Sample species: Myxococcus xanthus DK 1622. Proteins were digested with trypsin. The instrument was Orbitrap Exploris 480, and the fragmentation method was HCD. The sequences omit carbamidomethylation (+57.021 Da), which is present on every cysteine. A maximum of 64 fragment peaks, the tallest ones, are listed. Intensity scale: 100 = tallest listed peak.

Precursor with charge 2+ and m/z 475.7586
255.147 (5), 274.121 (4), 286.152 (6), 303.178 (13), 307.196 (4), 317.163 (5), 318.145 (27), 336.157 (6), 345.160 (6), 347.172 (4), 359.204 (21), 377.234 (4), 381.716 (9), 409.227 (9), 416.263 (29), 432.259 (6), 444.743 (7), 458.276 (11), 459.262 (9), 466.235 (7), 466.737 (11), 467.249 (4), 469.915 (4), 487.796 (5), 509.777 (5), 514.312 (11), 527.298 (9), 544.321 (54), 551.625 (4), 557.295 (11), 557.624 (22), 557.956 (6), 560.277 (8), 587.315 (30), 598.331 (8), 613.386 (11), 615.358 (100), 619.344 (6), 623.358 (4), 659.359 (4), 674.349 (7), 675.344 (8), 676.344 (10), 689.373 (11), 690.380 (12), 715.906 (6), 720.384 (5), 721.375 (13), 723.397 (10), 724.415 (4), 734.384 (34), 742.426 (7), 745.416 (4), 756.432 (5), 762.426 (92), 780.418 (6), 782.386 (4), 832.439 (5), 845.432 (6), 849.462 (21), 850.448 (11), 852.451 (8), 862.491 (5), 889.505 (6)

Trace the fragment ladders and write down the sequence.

The precursor ion at m/z 475.7586 carries charge 2+, so its neutral mass is 949.503 Da.

Take water plus a proton (19.018) as the start and read the y series from the C-terminus:
y2 303.178: +284.160 = a mass that would fit Q + R
y3 416.263: +113.085 = L/I
y4 544.321: +128.058 = Q
y5 615.358: +71.037 = A
y6 762.426: +147.068 = F
y7 849.462: +87.036 = S
Beyond the last y ion, up to the whole peptide (MH+): 101.05 = T

Putting the steps together: TSFAQL[284.160 Da]. This is not a full sequence. Read L as L or I.

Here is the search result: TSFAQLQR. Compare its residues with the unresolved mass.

QR accounts for the 284.160 gap (calc. 284.160).
The peptide's calculated mass is 949.498 Da.

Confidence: 0.99
Marked peaks:
286.152 y_2-NH3
303.178 y_2
318.145 b_3-H2O
336.157 b_3
347.172 internal FAQ
381.716 y_6 2+
416.263 y_3
467.249 precursor-NH3 2+
527.298 y_4-NH3
544.321 y_4
598.331 y_5-NH3
615.358 y_5
762.426 y_6
832.439 y_7-NH3
849.462 y_7